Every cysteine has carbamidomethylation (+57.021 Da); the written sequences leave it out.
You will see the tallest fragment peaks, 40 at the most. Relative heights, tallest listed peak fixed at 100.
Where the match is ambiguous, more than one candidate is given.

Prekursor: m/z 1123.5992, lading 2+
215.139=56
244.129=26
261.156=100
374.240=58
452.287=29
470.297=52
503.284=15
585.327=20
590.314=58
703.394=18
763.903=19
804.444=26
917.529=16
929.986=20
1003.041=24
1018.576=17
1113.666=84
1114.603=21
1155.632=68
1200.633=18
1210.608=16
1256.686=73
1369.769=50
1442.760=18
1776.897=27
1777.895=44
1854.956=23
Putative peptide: EIKVDEYITHTLTLSEINK
Conf.: 0.99
Mass error: -0.1 ppm
Cleavages seen: 13 of 18
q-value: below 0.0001
Protein's organism: Cajanus cajan
Precursor neutral mass: 2245.184 Da
Residues the ladder does not order: E1-V4, E6-Y7, N18-K19
Peak assignments: 261.16: y2+, 1256.69: y11+, 1155.63: y10+, 590.31: y5+, 374.24: y3+, 215.14: a2+, 470.30: b4+, 1369.77: y12+, 1777.90: y15+ iso1, 452.29: b4-H2O+, 1776.90: y15+, 244.13: y2-NH3+, 804.44: y7+, 1854.96: b16-H2O+, 1114.60: parent-H2O++, 585.33: b5+, 929.99: y16-NH3++, 703.39: y6+, 1442.76: b12+, 1018.58: y9+, 917.53: y8+, 1210.61: b10-H2O+, 503.28: y4+

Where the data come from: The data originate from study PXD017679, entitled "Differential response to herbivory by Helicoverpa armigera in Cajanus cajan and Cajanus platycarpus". Sample organism: Cajanus cajan. Proteins were cut into peptides with trypsin. Mass spectrometer: Q Exactive HF.